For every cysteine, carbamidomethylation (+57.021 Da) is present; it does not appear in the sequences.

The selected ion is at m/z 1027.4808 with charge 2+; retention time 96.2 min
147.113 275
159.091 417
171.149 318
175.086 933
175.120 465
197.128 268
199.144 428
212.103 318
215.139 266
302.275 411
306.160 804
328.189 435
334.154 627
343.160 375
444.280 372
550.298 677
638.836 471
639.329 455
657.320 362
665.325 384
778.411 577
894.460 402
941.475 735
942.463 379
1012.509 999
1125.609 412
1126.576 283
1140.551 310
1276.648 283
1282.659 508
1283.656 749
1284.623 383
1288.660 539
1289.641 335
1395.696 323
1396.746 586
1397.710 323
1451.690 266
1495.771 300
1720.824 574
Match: FWSDTEYLAYLDGFAQK (very strong)
Modifications: none | Elemental formula: C98H132N20O29 | Precursor error: +0.1 ppm | Bonds covered: 9 of 16 | Protein: Flavin-binding monooxygenase-like subfamily (Esi_0018_0025, D7FNG3) | Organism: Ectocarpus siliculosus
Assigned peaks: [(1012.509, "y9"), (306.160, "a2"), (941.475, "y8"), (550.298, "y5"), (334.154, "b2"), (778.411, "y7"), (1720.824, "y15"), (1288.660, "y11"), (159.091, "imm(W)"), (1125.609, "y10"), (665.325, "y6"), (147.113, "y1")]

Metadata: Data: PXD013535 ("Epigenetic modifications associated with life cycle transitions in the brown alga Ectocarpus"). The analysed material came from Ectocarpus siliculosus. Experimental condition: strain: Ec32; material: histones from isolated nuclei; extract: acid-extracted histones, SDS-PAGE gel band, protease digest. Digestion enzyme: trypsin. Setup: Q Exactive HF-X, HCD.